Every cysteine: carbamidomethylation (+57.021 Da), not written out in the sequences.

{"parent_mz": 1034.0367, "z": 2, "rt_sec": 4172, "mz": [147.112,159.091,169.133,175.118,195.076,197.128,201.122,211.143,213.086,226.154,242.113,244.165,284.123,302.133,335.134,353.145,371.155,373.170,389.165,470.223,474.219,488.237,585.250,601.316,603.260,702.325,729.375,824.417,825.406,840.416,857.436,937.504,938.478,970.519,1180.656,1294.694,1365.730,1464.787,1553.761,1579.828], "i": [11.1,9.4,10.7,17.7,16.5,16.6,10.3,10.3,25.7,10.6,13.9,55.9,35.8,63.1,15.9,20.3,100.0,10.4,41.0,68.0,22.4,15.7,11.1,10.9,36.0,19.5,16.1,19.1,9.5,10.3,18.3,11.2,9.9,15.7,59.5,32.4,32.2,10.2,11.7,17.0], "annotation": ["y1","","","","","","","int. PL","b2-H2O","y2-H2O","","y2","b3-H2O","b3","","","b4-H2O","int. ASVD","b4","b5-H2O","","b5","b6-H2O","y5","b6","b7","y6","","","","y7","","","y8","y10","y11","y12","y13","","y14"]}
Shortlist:
1. (ac)-STASVDVANPLLQQEDLPK, 99%
PTMs: acetylation on the N-terminus
Molecular formula: C89H147N23O33
Calculated monoisotopic mass: 2066.0532 Da
Explained intensity: 76%
Cleavages seen: 13 of 18
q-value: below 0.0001
Taxon: Phaeodactylum tricornutum

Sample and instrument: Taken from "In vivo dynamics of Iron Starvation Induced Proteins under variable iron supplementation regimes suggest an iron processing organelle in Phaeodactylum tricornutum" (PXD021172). The sample was taken from Phaeodactylum tricornutum. Experimental condition: material: cells. Digestion protease: trypsin. Spectra were acquired on Q Exactive Plus.